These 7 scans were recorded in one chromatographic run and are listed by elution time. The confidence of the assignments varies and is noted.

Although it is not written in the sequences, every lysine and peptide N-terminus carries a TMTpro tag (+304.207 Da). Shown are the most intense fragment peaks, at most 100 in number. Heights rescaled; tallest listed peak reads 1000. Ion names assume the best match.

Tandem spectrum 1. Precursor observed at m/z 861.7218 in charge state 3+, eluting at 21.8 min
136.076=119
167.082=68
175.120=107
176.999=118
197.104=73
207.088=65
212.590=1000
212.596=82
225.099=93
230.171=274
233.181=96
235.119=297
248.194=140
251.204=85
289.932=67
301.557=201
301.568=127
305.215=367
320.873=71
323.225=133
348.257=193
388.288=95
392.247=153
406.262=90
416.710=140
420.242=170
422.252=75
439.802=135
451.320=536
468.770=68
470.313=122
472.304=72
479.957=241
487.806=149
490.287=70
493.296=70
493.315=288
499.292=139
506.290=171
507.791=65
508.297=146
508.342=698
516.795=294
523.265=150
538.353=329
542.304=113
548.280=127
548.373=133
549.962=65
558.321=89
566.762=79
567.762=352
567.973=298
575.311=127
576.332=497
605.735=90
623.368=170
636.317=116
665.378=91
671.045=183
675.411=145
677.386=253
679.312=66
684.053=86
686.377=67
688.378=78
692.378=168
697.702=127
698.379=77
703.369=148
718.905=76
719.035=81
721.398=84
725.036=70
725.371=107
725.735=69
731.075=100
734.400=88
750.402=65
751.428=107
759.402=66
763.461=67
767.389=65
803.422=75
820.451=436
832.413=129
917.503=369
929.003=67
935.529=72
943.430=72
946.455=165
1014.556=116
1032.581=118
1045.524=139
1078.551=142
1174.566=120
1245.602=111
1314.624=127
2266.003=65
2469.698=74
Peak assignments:
451.320: y1 +K
508.342: y2 +G
623.368: y3 +D
751.428: y4 +Q
392.247: b1 +S
506.290: b2 +N
734.400: y4-NH3
820.451: y5-H3PO4
917.503: y6-H3PO4
567.762: y7-H2O(2+)
575.311: b3-H3PO4
703.369: b4-H3PO4
832.413: b5-H3PO4
946.455: b6-H3PO4
1045.524: b7-H3PO4
1174.566: b8-H3PO4
1245.602: b9-H3PO4
305.215: intact tag
Top candidate: SNS(ph)QENVEASHPS(ph)QDGK isolated at M+1 (prob. 0.95)

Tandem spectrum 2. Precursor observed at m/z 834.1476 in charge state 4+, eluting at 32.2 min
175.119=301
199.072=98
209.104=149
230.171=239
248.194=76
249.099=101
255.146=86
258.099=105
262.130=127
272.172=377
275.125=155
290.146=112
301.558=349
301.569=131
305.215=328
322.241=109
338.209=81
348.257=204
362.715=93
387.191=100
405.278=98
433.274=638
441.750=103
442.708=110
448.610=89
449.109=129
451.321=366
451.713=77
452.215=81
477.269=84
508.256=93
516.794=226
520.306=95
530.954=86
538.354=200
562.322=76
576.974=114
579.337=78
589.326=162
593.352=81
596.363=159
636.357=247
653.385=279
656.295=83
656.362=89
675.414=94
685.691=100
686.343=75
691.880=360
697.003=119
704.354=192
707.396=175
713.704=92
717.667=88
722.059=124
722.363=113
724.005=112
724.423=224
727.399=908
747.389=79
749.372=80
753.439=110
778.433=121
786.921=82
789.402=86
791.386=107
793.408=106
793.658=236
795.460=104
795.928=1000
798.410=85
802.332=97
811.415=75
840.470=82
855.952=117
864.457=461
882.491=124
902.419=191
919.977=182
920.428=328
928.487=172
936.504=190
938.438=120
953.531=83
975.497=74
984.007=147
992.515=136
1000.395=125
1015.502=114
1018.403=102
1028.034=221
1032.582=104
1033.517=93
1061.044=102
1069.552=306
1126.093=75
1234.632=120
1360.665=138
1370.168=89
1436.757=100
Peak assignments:
175.119: y1 +R
272.172: y2 +P
596.363: y5 +PAR
653.385: y6 +G
724.423: y7 +A
362.715: y7(2+)
795.460: y8 +A
882.491: y9 +S
441.750: y9(2+)
953.531: y10 +A
477.269: y10(2+)
562.322: y12(2+) +GL
656.362: y14(2+) +ST
691.880: y15(2+) +A
727.399: y16(2+) +A
795.928: y17(2+) +H
530.954: y17(3+)
864.457: y18(2+) +H
928.487: y19(2+) +Q
992.515: y20(2+) +Q
1028.034: y21(2+) +A
685.691: y21(3+)
938.438: y27(3+)
433.274: b1 +Q
520.306: b2 +S
802.332: b4 +S(ph)D
1018.403: b6 +SE
255.146: y2-NH3
579.337: y5-NH3
636.357: y6-NH3
707.396: y7-NH3
778.433: y8-NH3
936.504: y10-NH3
1436.757: y16-NH3
786.921: y17-H2O(2+)
855.952: y18-NH3(2+)
919.977: y19-NH3(2+)
984.007: y20-NH3(2+)
589.326: b3-H3PO4
704.354: b4-H3PO4
791.386: b5-H3PO4
920.428: b6-H3PO4
1000.395: b6-H2O
1033.517: b7-H3PO4
405.278: a1
209.104: internal HA
275.125: internal HH
305.215: intact tag
Top candidate: QSS(ph)DSELM(ox)AQQHHAASTGLASAAGPARPR isolated at M+1 (prob. 0.85); QSSDS(ph)ELM(ox)AQQHHAASTGLASAAGPARPR isolated at M+1 (prob. 0.10)

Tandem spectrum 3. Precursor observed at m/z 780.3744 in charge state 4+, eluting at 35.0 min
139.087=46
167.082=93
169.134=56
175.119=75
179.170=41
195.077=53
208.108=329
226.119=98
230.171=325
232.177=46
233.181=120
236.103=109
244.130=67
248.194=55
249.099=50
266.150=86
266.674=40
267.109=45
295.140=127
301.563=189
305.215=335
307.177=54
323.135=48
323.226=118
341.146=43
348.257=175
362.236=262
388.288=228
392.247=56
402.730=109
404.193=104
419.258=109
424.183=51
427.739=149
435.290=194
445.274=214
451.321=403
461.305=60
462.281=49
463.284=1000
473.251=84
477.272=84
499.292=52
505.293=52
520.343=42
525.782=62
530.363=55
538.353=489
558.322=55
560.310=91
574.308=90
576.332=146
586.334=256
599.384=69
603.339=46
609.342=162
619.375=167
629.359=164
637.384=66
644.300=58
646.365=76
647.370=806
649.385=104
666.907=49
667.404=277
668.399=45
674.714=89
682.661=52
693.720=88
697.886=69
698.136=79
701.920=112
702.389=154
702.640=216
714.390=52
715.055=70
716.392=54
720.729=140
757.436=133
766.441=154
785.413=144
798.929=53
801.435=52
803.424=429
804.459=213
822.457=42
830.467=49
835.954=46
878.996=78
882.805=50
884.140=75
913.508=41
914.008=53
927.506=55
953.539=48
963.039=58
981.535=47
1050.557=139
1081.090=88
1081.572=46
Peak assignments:
451.321: y1 +K
538.353: y2 +S
804.459: y4 +HE
402.730: y4(2+)
445.274: y6(3+) +PK
362.236: b1 +G
463.284: b2 +T
647.370: b4 +PS
520.343: y2-H2O
649.385: y3-H2O
701.920: y7-H3PO4(2+)
766.441: y8-H3PO4(2+)
830.467: y9-H3PO4(2+)
878.996: y10-H3PO4(2+)
629.359: b4-H2O
716.392: b5-H2O
803.424: b6-H3PO4
435.290: a2
619.375: a4
226.119: internal PQ
249.099: internal HE-H2O
267.109: internal HE
530.363: internal PK
305.215: intact tag
Top candidate: GTPSSS(ph)PVS(ph)PQES(ph)PKHESK (prob. 0.85); GTPSS(ph)SPVS(ph)PQES(ph)PKHESK (prob. 0.10)

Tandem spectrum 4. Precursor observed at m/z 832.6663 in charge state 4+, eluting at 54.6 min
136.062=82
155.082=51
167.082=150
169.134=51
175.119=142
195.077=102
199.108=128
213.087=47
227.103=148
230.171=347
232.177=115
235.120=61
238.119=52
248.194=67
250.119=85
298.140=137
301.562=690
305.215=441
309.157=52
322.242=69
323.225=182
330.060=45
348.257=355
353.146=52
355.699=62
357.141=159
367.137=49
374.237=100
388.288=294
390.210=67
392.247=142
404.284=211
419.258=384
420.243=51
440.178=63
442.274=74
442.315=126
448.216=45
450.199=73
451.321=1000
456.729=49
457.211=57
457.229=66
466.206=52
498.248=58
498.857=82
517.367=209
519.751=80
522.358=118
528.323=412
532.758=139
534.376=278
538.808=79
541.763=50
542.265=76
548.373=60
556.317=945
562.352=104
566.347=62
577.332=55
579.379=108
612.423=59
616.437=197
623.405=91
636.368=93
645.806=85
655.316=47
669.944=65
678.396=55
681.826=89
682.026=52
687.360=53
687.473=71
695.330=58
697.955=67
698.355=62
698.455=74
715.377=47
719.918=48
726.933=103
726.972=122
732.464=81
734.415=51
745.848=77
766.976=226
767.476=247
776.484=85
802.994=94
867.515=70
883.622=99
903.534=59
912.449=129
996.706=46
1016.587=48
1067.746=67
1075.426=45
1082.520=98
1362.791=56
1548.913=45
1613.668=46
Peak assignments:
451.321: y1 +K
883.622: y2 +K
442.315: y2(2+)
996.706: y3 +L
498.857: y3(2+)
1067.746: y4 +A
534.376: y4(2+)
612.423: y6(2+) +GV
697.955: y9(2+) +GGG
419.258: b1 +N
556.317: b2 +H
355.699: b4(2+) +PG
912.449: b6 +SD
456.729: b6(2+)
732.464: y10-H3PO4(2+)
390.210: b5-H2O(2+)
448.216: b6-NH3(2+)
498.248: b7-H3PO4(2+)
1082.520: b8-H3PO4
541.763: b8-H3PO4(2+)
528.323: a2
298.140: internal PEA
357.141: internal PGSD
305.215: intact tag
457.229: b6(2+) M+1
542.265: b8-H3PO4(2+) M+1
698.455: y9(2+) M+1
Top candidate: NHPGSDT(ph)SPEAEASS(ph)GGGGVALKK isolated at M+2 (prob. 0.50); NHPGSDTS(ph)PEAEASS(ph)GGGGVALKK isolated at M+2 (prob. 0.35); NHPGSDT(ph)SPEAEAS(ph)SGGGGVALKK isolated at M+2 (prob. 0.05)

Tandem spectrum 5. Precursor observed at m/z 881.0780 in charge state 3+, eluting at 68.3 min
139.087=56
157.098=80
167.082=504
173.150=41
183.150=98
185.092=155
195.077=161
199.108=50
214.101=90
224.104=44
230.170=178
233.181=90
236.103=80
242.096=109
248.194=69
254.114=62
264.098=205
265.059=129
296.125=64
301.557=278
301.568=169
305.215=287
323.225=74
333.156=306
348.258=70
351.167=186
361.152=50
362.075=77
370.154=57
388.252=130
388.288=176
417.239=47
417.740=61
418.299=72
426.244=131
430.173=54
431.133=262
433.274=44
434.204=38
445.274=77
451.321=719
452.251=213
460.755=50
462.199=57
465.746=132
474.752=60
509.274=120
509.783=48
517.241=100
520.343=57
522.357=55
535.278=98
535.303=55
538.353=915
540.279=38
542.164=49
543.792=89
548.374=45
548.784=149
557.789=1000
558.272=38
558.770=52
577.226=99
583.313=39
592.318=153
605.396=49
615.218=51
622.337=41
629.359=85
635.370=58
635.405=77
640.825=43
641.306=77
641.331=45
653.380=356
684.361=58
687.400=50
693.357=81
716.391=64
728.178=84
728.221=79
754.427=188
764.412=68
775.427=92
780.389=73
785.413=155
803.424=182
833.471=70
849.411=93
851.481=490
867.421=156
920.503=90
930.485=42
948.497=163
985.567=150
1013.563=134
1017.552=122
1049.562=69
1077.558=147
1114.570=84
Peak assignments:
451.321: y1 +K
538.353: y2 +S
653.380: y3 +D
754.427: y4 +T
851.481: y5 +P
426.244: y5(2+)
558.272: y7(2+) +PS(ph)
452.251: b1 +M(ox)
509.274: b2 +G
693.357: b4 +PS
780.389: b5 +S
867.421: b6 +S
1077.558: b8 +PI
520.343: y2-H2O
635.370: y3-H2O
833.471: y5-H2O
417.239: y5-H2O(2+)
920.503: y6-H3PO4
460.755: y6-H3PO4(2+)
1017.552: y7-H3PO4
641.306: y9-H3PO4(2+)
445.274: b2-CH4SO
629.359: b4-CH4SO
716.391: b5-CH4SO
803.424: b6-CH4SO
849.411: b6-H2O
1013.563: b8-CH4SO
1049.562: a8
305.215: intact tag
417.740: y5-H2O(2+) M+1
558.770: y7(2+) M+1
Top candidate: M(ox)GPSSSPIPSPS(ph)PS(ph)PTDSK isolated at M+1 (prob. 0.85); M(ox)GPSSSPIPS(ph)PSPS(ph)PTDSK isolated at M+1 (prob. 0.15)

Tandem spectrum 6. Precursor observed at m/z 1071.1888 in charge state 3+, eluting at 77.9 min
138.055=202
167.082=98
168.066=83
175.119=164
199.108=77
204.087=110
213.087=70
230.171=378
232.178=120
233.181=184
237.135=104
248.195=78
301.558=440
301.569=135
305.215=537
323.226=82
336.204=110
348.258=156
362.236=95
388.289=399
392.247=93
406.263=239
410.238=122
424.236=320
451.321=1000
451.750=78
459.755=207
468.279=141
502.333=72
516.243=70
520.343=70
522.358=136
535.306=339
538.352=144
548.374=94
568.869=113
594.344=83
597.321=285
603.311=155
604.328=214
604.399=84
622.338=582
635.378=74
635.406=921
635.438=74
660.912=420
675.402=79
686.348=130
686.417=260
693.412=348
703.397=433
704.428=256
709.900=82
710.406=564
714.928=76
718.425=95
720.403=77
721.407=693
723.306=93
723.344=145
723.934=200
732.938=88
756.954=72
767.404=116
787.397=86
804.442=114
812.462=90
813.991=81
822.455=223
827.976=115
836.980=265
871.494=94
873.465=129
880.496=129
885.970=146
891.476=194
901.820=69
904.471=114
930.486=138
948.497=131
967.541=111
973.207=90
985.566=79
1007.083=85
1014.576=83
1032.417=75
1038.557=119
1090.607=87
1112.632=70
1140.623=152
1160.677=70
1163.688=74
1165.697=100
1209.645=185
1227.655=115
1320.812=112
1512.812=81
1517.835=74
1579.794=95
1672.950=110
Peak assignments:
451.321: y1 +K
538.352: y2 +S
635.406: y3 +P
709.900: y7(2+)
406.263: b1 +T
535.306: b2 +E
622.338: b3 +S
721.407: b4 +V
822.455: b5 +T
520.343: y2-H2O
704.428: y4-H3PO4
568.869: y5-H3PO4(2+)
1320.812: y7-H3PO4
660.912: y7-H3PO4(2+)
885.970: y11-H3PO4(2+)
604.328: b3-H2O
703.397: b4-H2O
804.442: b5-H2O
891.476: b6-H3PO4
948.497: b7-H3PO4
594.344: a3
693.412: a4
305.215: intact tag
Top candidate: TESVTS(ph)GPLSPEGS(ph)PSKS(ph)PSK (prob. 0.35); TESVTS(ph)GPLS(ph)PEGSPSKS(ph)PSK (prob. 0.30); TESVTSGPLS(ph)PEGS(ph)PSKS(ph)PSK (prob. 0.30)

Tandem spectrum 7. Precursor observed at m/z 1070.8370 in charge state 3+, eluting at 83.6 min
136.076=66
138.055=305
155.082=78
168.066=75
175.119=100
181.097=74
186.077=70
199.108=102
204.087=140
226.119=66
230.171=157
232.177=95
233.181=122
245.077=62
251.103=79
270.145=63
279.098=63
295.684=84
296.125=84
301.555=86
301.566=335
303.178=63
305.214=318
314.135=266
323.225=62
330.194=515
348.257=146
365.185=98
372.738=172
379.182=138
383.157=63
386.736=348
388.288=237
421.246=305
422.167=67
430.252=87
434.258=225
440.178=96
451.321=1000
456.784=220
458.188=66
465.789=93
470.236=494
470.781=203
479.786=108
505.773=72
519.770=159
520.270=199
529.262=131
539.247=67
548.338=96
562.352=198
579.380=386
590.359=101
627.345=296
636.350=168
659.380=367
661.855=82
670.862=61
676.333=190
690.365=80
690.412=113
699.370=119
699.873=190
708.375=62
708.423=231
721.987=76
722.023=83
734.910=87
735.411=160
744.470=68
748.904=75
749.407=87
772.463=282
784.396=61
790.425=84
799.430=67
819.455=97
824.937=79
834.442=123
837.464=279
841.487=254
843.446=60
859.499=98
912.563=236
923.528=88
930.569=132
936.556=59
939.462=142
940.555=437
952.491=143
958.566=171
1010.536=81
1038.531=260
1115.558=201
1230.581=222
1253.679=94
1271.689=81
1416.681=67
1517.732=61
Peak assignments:
451.321: y1 +K
579.380: y2 +Q
708.423: y3 +E
837.464: y4 +E
952.491: y5 +D
1115.558: y6 +Y
1230.581: y7 +D
1416.681: y9 +SV
1517.732: y10 +T
434.258: b1 +E
590.359: b2 +R
295.684: b2(2+)
379.182: b3(2+) +S(ph)
690.412: y3-H2O
819.455: y4-H2O
659.380: b3-H3PO4
330.194: b3-H3PO4(2+)
772.463: b4-H3PO4
386.736: b4-H3PO4(2+)
859.499: b5-H3PO4
939.462: b5-H2O
430.252: b5-H3PO4(2+)
470.236: b5-H2O(2+)
958.566: b6-H3PO4
1038.531: b6-H2O
479.786: b6-H3PO4(2+)
519.770: b6-H2O(2+)
1271.689: b9-H3PO4
636.350: b9-H3PO4(2+)
676.333: b9-H2O(2+)
181.097: internal PT-H2O
199.108: internal PT
245.077: internal DE
251.103: internal DY-CO
279.098: internal DY
296.125: internal PTD-H2O
314.135: internal PTD
136.076: Y immonium
305.214: intact tag
520.270: b6-H2O(2+) M+1
Top candidate: ERS(ph)LSVPTDS(ph)GVTSVDYDEEQK isolated at M+1 (prob. 0.50); ERS(ph)LSVPTDSGVT(ph)SVDYDEEQK isolated at M+1 (prob. 0.35); ERS(ph)LSVPTDSGVTS(ph)VDYDEEQK isolated at M+1 (prob. 0.05); ERS(ph)LSVPT(ph)DSGVTSVDYDEEQK isolated at M+1 (prob. 0.05)

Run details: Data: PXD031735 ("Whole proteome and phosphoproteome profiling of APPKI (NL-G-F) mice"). Organism(s): Mus musculus. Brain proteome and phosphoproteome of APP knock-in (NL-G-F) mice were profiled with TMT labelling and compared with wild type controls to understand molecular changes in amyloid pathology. Brains lysed, digested, labeled with 16 TMT tags and pooled; basic pH RP fractionation, 95% phosphopeptide enrichment and 5% whole proteome; nano-LC 2.5 h (proteome) or 4 h (phospho) gradient on Q Exactive HF. Conditions of this sample: material: brain. The digesting enzyme was trypsin. Run on Q Exactive HF, fragmented with HCD.